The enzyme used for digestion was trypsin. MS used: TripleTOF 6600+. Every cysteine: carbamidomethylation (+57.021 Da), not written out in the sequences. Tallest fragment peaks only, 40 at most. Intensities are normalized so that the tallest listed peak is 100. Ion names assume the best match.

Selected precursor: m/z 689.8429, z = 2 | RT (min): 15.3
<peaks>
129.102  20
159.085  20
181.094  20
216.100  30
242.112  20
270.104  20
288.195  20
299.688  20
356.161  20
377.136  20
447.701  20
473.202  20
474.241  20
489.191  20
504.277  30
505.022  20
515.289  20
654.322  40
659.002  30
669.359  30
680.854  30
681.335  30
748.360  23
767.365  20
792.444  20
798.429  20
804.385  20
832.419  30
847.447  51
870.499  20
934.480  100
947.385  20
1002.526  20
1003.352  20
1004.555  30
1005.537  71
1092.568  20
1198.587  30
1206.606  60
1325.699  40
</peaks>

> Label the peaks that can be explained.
{"216.10": "int(TGG)", "356.16": "b5-H2O", "504.28": "y4", "654.32": "y13^2", "681.34": "precursor-NH3^2", "847.45": "y7", "934.48": "y8", "1005.54": "y9", "1092.57": "y10", "1206.61": "y12"}

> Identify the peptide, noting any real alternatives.
ATGGSASELTSEIR - 0.99

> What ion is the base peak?
m/z 934.480 is assigned as y8, that is, the last 8 residues (SELTSEIR), charge 1+.

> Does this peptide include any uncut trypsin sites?
None present.

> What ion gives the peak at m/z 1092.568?
It is y10 at m/z 1092.568: the last 10 residues (SASELTSEIR), charge 1+.